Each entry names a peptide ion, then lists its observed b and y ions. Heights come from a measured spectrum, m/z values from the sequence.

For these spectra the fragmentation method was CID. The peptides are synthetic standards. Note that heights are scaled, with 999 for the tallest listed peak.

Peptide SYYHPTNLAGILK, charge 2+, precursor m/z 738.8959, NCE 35
251.103 ... 8 "b2"
260.197 ... 21 "y2"
364.737 ... 1 "y7++"
373.281 ... 7 "y3"
375.166 ... 1 "b6++"
414.166 ... 12 "b3"
415.261 ... 5 "y8++"
430.302 ... 27 "y4"
432.188 ... 1 "b7++"
463.787 ... 27 "y9++"
488.730 ... 9 "b8++"
501.340 ... 22 "y5"
524.248 ... 31 "b9++"
532.317 ... 186 "y10++"
551.225 ... 239 "b4"
609.301 ... 18 "b11++"
613.848 ... 97 "y11++"
614.424 ... 28 "y6"
648.278 ... 13 "b5"
695.380 ... 37 "y12++"
728.466 ... 16 "y7"
749.325 ... 8 "b6"
829.514 ... 47 "y8"
863.368 ... 9 "b7"
926.567 ... 999 "y9"
976.452 ... 20 "b8"
1047.489 ... 31 "b9"
1063.626 ... 82 "y10"
1104.511 ... 46 "b10"
1217.595 ... 94 "b11"
1226.689 ... 27 "y11"
1330.679 ... 61 "b12"

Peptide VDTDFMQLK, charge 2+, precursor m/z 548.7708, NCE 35
215.103 ... 277 "b2"
260.152 ... 78 "y4++"
260.197 ... 78 "y2"
316.150 ... 74 "b3"
388.255 ... 110 "y3"
431.177 ... 105 "b4"
441.723 ... 150 "y7++"
499.237 ... 27 "y8++"
519.296 ... 234 "y4"
578.246 ... 99 "b5"
666.364 ... 301 "y5"
709.286 ... 83 "b6"
781.391 ... 213 "y6"
837.345 ... 76 "b7"
882.439 ... 999 "y7"
950.429 ... 132 "b8"
997.466 ... 121 "y8"

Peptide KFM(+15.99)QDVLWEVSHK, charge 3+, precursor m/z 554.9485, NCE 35
186.106 ... 2 "y3++"
235.640 ... 14 "y4++"
276.136 ... 29 "b4++"
276.171 ... 29 "b2"
284.172 ... 37 "y2"
300.161 ... 65 "y5++"
333.649 ... 84 "b5++"
371.204 ... 200 "y3"
383.184 ... 55 "b6++"
393.201 ... 549 "y6++"
423.206 ... 38 "b3"
439.726 ... 24 "b7++"
449.743 ... 267 "y7++"
470.272 ... 423 "y4"
499.277 ... 188 "y8++"
532.765 ... 168 "b8++"
597.287 ... 102 "b9++"
599.315 ... 726 "y5"
646.821 ... 46 "b10++"
666.292 ... 368 "b5"
690.337 ... 27 "b11++"
694.337 ... 92 "y11++"
758.866 ... 142 "b12++"
765.360 ... 675 "b6"
767.872 ... 680 "y12++"
785.394 ... 999 "y6"
878.444 ... 781 "b7"
898.478 ... 183 "y7"
997.547 ... 15 "y8"
1064.523 ... 76 "b8"
1112.573 ... 17 "y9"
1193.566 ... 24 "b9"
1240.632 ... 7 "y10"
1292.634 ... 7 "b10"
1379.666 ... 8 "b11"

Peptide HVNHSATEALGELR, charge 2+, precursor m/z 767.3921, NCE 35
237.135 ... 106 "b2"
288.203 ... 135 "y2"
351.178 ... 101 "b3"
374.180 ... 174 "b7++"
394.219 ... 13 "y7++"
417.246 ... 73 "y3"
444.743 ... 46 "y8++"
474.220 ... 198 "b9++"
474.267 ... 198 "y4"
480.261 ... 21 "y9++"
488.236 ... 182 "b4"
559.273 ... 95 "b11++"
575.268 ... 184 "b5"
587.351 ... 250 "y5"
592.307 ... 176 "y11++"
623.794 ... 139 "b12++"
646.306 ... 219 "b6"
649.328 ... 475 "y12++"
658.388 ... 506 "y6"
680.336 ... 177 "b13++"
698.863 ... 515 "y13++"
747.353 ... 238 "b7"
787.431 ... 99 "y7"
876.396 ... 137 "b8"
888.479 ... 365 "y8"
947.433 ... 192 "b9"
959.516 ... 488 "y9"
1046.548 ... 623 "y10"
1060.517 ... 151 "b10"
1117.538 ... 84 "b11"
1183.607 ... 511 "y11"
1246.581 ... 179 "b12"
1297.650 ... 999 "y12"
1359.665 ... 88 "b13"
1396.718 ... 51 "y13"

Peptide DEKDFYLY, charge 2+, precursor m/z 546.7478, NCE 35
182.081 ... 314 "y1"
245.077 ... 48 "b2"
295.165 ... 150 "y2"
318.137 ... 1 "b5++"
373.172 ... 11 "b3"
399.669 ... 16 "b6++"
424.713 ... 4 "y6++"
456.211 ... 246 "b7++"
458.229 ... 63 "y3"
488.199 ... 13 "b4"
489.234 ... 8 "y7++"
605.297 ... 9 "y4"
635.267 ... 86 "b5"
720.324 ... 14 "y5"
798.330 ... 293 "b6"
848.419 ... 109 "y6"
911.415 ... 999 "b7"

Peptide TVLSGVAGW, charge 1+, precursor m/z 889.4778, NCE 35
262.119 ... 32 "y2"
314.207 ... 13 "b3"
333.156 ... 61 "y3"
401.239 ... 10 "b4"
432.224 ... 46 "y4"
458.261 ... 64 "b5"
489.246 ... 169 "y5"
557.329 ... 695 "b6"
576.278 ... 537 "y6"
628.366 ... 767 "b7"
685.388 ... 763 "b8"
689.362 ... 999 "y7"
788.430 ... 14 "y8"

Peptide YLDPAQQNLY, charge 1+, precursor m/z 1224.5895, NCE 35
392.182 ... 7 "b3"
409.208 ... 2 "y3"
489.234 ... 4 "b4"
537.267 ... 19 "y4"
560.271 ... 11 "b5"
665.325 ... 46 "y5"
688.330 ... 128 "b6"
736.362 ... 5 "y6"
816.389 ... 308 "b7"
833.415 ... 523 "y7"
930.432 ... 210 "b8"
948.442 ... 162 "y8"
1043.516 ... 999 "b9"
1061.526 ... 7 "y9"

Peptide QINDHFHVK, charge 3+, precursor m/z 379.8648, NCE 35
147.113 ... 146 "y1"
192.124 ... 4 "y3++"
242.150 ... 80 "b2"
246.181 ... 117 "y2"
265.658 ... 54 "y4++"
304.643 ... 39 "b5++"
334.187 ... 999 "y5++"
356.193 ... 43 "b3"
383.240 ... 46 "y3"
391.701 ... 261 "y6++"
446.707 ... 151 "b7++"
448.722 ... 819 "y7++"
471.220 ... 102 "b4"
496.241 ... 564 "b8++"
505.264 ... 504 "y8++"
530.309 ... 267 "y4"
608.279 ... 13 "b5"
667.367 ... 16 "y5"

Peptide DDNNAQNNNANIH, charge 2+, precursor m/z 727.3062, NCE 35
231.061 ... 10 "b2"
269.161 ... 125 "y2"
345.104 ... 36 "b3"
383.204 ... 311 "y3"
454.241 ... 307 "y4"
459.147 ... 147 "b4"
498.236 ... 59 "y9++"
530.184 ... 302 "b5"
555.258 ... 55 "y10++"
568.284 ... 244 "y5"
612.279 ... 429 "y11++"
658.243 ... 234 "b6"
669.793 ... 344 "y12++"
682.327 ... 439 "y6"
772.286 ... 114 "b7"
796.370 ... 999 "y7"
886.329 ... 80 "b8"
924.428 ... 629 "y8"
995.465 ... 358 "y9"
1000.372 ... 126 "b9"
1071.409 ... 177 "b10"
1109.508 ... 157 "y10"
1185.452 ... 64 "b11"
1298.536 ... 136 "b12"

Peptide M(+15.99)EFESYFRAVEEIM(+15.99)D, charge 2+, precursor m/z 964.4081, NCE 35
277.085 ... 10 "b2"
281.080 ... 80 "y2"
394.164 ... 231 "y3"
424.154 ... 56 "b3"
523.207 ... 109 "y4"
553.196 ... 56 "b4"
563.266 ... 2 "y9++"
589.253 ... 13 "b9++"
640.228 ... 28 "b5"
652.249 ... 272 "y5"
688.314 ... 4 "y11++"
703.308 ... 74 "b11++"
751.318 ... 125 "y6"
767.830 ... 260 "b12++"
803.292 ... 77 "b6"
822.355 ... 101 "y7"
824.372 ... 276 "b13++"
826.369 ... 31 "y13++"
897.889 ... 999 "b14++"
950.360 ... 53 "b7"
978.456 ... 158 "y8"
1106.461 ... 129 "b8"
1125.525 ... 171 "y9"
1177.498 ... 107 "b9"
1276.567 ... 846 "b10"
1288.588 ... 58 "y10"
1375.620 ... 130 "y11"
1405.609 ... 393 "b11"
1504.662 ... 49 "y12"
1534.652 ... 289 "b12"
1647.736 ... 599 "b13"
1651.731 ... 35 "y13"

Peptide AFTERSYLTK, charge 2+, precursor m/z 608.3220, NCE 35
219.113 ... 35 "b2"
248.160 ... 256 "y2"
303.156 ... 5 "b5++"
320.160 ... 33 "b3"
361.245 ... 101 "y3"
384.224 ... 22 "y6++"
428.203 ... 7 "b7++"
449.203 ... 33 "b4"
484.745 ... 13 "b8++"
499.269 ... 260 "y8++"
524.308 ... 50 "y4"
535.269 ... 62 "b9++"
572.803 ... 164 "y9++"
692.336 ... 41 "b6"
767.441 ... 193 "y6"
855.400 ... 261 "b7"
896.484 ... 87 "y7"
968.484 ... 999 "b8"
997.531 ... 253 "y8"
1069.531 ... 612 "b9"
1144.600 ... 3 "y9"